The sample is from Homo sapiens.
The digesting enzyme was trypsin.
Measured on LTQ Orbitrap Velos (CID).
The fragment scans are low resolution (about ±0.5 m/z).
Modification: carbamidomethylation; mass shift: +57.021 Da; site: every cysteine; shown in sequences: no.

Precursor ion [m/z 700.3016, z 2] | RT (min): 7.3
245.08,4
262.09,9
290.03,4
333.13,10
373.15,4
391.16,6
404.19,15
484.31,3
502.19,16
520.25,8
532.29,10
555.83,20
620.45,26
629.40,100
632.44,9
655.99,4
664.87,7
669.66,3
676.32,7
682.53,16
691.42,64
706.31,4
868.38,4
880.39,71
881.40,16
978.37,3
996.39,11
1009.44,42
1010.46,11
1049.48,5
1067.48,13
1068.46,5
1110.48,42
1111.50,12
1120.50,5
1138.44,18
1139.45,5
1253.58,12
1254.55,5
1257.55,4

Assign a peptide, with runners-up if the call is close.
AFATDSTDAEEDK - fairly high, 95%

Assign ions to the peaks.
245.08 = y_2-NH3, 262.09 = y_2 or a_3, 290.03 = b_3, 404.19 = y_7++, 502.19 = y_4-H2O, 520.25 = y_4, 555.83 = y_10++, 655.99 = y_12-H2O++, 664.87 = y_12++, 676.32 = b_7-H2O, 691.42 = parent-H2O++, 706.31 = y_6, 880.39 = b_9, 881.40 = b_9 M+1, 1009.44 = y_9, 1010.46 = y_9 M+1, 1110.48 = y_10, 1111.50 = y_10 M+1, 1120.50 = b_11-H2O, 1138.44 = b_11, 1139.45 = b_11 M+1, 1253.58 = b_12, 1254.55 = b_12 M+1

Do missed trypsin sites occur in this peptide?
No, none.

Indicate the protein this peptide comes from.
S-arrestin (SAG, P10523), residues 155 to 167.

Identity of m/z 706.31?
At m/z 706.31: y_6, corresponding to the last 6 residues (DAEEDK), charge 1+.

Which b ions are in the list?
b3, b9, b11 and b12.